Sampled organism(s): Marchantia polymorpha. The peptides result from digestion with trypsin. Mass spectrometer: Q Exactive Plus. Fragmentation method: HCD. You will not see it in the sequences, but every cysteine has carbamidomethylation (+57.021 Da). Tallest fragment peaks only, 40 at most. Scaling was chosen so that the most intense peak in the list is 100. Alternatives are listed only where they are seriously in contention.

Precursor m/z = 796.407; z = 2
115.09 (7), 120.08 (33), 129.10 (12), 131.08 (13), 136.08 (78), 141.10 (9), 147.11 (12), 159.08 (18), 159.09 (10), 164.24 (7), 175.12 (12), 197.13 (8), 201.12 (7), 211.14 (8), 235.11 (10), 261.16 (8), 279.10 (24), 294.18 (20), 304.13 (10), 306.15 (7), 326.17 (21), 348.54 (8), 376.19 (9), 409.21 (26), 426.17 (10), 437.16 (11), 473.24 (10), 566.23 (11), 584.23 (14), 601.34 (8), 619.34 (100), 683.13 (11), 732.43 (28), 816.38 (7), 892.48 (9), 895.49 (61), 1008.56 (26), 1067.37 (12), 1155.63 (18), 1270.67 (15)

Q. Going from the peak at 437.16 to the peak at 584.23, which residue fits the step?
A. The gap amounts to 147.07; the matching residue is phenylalanine (F) at residue mass 147.07.

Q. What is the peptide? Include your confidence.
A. {"GTYDFIYLPIDFK": "99%"}

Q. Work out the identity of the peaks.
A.
- 147.11: y1
- 294.18: y2
- 409.21: y3
- 619.34: y5
- 732.43: y6
- 895.49: y7
- 1155.63: y9
- 1270.67: y10
- 159.08: b2
- 437.16: b4
- 584.23: b5
- 129.10: y1-H2O
- 601.34: y5-H2O
- 304.13: b3-H2O
- 566.23: b5-H2O
- 131.08: a2
- 211.14: int(LP)
- 261.16: int(FI)
- 279.10: int(YD)
- 326.17: int(PID)
- 376.19: int(DFI)
- 426.17: int(YDF)
- 473.24: int(PIDF)
- 120.08: immonium F
- 136.08: immonium Y

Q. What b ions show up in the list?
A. b2, b4 and b5.

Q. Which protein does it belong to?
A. RRM domain-containing protein (AXG93_4324s1470, A0A176W012), residues 870 to 882.

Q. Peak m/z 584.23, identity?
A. Identity of m/z 584.23: b5 - the first 5 residues (GTYDF), charge 1+.

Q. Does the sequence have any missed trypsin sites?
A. Zero.